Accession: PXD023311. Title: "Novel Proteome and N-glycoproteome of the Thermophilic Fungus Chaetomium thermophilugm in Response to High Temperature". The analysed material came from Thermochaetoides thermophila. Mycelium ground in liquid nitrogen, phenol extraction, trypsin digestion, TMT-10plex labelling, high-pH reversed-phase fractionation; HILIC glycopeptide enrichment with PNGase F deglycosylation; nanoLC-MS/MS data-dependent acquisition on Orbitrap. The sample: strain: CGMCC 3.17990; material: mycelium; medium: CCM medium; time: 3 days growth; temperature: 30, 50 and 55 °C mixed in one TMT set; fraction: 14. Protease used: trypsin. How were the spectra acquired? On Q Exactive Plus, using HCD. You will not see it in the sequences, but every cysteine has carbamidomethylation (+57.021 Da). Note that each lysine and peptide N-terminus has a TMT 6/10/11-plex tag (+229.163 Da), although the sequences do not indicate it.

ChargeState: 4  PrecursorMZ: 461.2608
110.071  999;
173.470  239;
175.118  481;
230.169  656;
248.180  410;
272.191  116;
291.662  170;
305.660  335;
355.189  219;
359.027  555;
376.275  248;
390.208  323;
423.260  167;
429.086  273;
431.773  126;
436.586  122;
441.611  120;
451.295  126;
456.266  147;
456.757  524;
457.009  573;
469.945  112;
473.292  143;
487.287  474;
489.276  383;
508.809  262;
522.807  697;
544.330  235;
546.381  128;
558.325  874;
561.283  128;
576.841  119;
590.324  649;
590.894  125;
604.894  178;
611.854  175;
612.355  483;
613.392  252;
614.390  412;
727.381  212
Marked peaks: 175.118 (y1) | 390.208 (y3) | 489.276 (y4) | 590.324 (y5) | 727.381 (y6) | 423.260 (b3(2+)) | 487.287 (b4(2+)) | 522.807 (b5(2+)) | 558.325 (b6(2+)) | 355.189 (y6-H2O(2+)) | 456.757 (prec-H2O(4+)) | 110.071 (Imm-H) | 230.169 (cleaved tag) | 457.009 (prec-H2O(4+)+i)
Likeliest peptide: KEEQAAHTVSQR 0.99
Formula: C72[13C]8H134N22[15N]2O25; Monoisotopic mass: 1841.0161 Da; Precursor mass error: -1.1 ppm; Intensity explained: 56%; Cleavages seen: 8 of 11; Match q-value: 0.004; Protein's organism: Chaetomium thermophilum; Neutral mass: 1841.014 Da